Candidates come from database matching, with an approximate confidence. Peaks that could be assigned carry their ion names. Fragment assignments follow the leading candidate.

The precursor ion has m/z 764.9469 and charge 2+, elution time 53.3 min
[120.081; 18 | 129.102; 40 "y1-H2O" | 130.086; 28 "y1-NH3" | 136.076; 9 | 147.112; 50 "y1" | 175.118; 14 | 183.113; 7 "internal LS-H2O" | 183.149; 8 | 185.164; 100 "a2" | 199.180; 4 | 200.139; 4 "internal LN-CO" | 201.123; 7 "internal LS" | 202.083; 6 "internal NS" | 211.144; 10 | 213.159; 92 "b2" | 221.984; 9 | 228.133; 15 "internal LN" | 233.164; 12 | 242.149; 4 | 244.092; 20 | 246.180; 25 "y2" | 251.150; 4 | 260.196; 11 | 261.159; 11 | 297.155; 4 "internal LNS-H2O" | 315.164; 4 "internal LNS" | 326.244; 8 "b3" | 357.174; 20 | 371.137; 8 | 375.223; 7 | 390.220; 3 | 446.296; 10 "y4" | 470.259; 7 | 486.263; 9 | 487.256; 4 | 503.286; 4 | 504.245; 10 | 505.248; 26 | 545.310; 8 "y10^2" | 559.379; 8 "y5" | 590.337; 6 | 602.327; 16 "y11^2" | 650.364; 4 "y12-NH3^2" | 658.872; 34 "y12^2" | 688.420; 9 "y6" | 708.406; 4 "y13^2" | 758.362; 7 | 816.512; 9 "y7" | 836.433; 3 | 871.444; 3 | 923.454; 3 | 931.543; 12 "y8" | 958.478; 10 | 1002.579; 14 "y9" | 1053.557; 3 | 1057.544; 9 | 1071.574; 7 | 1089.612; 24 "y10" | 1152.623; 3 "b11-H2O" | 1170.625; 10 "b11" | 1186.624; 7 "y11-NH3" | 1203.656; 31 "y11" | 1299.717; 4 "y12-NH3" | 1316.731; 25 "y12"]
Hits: {"IVLNSADKELSLVK": "almost certain, 99%"}
Molecular formula: C68H121N17O22
Calculated monoisotopic mass: 1527.8872 Da
Precursor mass error: -5.2 ppm
Matched intensity: 69%
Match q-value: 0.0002
Measured neutral mass: 1527.879 Da

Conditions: The sample was obtained from Mus musculus. Conditions of this sample: material: male germ cells; fraction: fraction 4. Enzyme used for proteolysis: trypsin. Fragmentation by HCD; spectra measured on Q Exactive HF.